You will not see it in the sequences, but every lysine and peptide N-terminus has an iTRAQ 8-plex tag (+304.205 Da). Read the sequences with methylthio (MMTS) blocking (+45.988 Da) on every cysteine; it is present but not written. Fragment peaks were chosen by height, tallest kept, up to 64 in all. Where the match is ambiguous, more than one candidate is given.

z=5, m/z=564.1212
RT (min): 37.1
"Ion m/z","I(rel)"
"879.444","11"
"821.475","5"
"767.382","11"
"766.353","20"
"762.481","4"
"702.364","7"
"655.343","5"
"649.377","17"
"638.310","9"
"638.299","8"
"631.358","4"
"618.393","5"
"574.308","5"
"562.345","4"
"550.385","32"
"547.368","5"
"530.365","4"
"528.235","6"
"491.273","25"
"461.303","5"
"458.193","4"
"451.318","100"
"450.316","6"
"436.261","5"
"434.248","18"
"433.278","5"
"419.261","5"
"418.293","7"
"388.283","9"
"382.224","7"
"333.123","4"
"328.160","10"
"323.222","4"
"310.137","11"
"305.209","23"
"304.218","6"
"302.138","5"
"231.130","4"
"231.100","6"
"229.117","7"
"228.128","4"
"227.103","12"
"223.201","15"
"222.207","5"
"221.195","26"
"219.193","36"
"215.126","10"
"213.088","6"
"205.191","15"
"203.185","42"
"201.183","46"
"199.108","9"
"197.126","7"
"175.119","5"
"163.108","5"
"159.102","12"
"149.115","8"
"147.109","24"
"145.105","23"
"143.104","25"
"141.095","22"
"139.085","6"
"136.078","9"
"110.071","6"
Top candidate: EGM[Oxidation]QLISEKPETEAVVK
Posterior probability: 90%
Modified residues: oxidation on M3 | Molecular formula: C102[13C]21H210N29[15N]3O39S | Source protein: Spectrin beta chain, non-erythrocytic 1 (SPTBN1, Q01082) | Residues: 1336-1352 | Order taken from the database: I6-V15
Explained peaks:
305.209 whole tag
333.123 int. GM[Oxidation]Q
434.248 b1
451.318 y1
491.273 b2
550.385 y2
574.308 b3-CH4SO
638.310 b3
649.377 int. SEK
702.364 b4-CH4SO
766.353 b4
879.444 b5

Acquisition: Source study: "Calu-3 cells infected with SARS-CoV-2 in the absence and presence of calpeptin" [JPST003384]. Organism of origin: Homo sapiens. Sample conditions: strain: Calu-3; material: cells. Protease: trypsin. The instrument used was TripleTOF 5600.